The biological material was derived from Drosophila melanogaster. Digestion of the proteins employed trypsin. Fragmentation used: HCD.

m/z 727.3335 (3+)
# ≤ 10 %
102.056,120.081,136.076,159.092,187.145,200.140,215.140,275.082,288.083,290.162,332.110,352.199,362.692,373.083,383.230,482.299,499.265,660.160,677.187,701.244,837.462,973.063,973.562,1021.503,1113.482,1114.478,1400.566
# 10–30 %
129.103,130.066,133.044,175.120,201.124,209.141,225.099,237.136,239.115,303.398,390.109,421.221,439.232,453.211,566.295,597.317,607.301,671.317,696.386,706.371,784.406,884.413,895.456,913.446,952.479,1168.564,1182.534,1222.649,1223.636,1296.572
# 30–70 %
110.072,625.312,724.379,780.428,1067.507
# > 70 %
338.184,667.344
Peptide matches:
  HTLSWVC(+57.02)NDN(+0.98)GDITLDYR, probability 99%
Molecular formula: C93H138N26O33S | Mass error: +6.7 ppm | Share of listed intensity explained: 71% | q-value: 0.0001 | Source protein: Succinate dehydrogenase [ubiquinone] flavoprotein subunit, mitochondrial (SdhA, Q94523) | Position in protein: 623-640 | Taxon: Drosophila melanogaster | Residues whose order the peaks leave open: H1-T2
Annotation: 175.120 -> y(1), 338.184 -> y(2), 453.211 -> y(3), 566.295 -> y(4), 667.344 -> y(5), 780.428 -> y(6), 895.456 -> y(7), 952.479 -> y(8), 1067.507 -> y(9), 1182.534 -> y(10), 1296.572 -> y(11), 239.115 -> b(2), 352.199 -> b(3), 439.232 -> b(4), 625.312 -> b(5), 724.379 -> b(6), 362.692 -> b(6)²⁺, 884.413 -> b(7), 1113.482 -> b(9), 1400.566 -> b(12), 421.221 -> b(4)-H2O, 607.301 -> b(5)-H2O, 706.371 -> b(6)-H2O, 597.317 -> a(5), 696.386 -> a(6), 187.145 -> int(TL-CO), 201.124 -> int(LS), 215.140 -> int(TL), 275.082 -> int(C(+57.02)N), 288.083 -> int(DN(+0.98)G), 390.109 -> int(C(+57.02)ND), 110.072 -> immonium H, 133.044 -> immonium C(cam), 136.076 -> immonium Y, 159.092 -> immonium W, 1114.478 -> b(9) isotope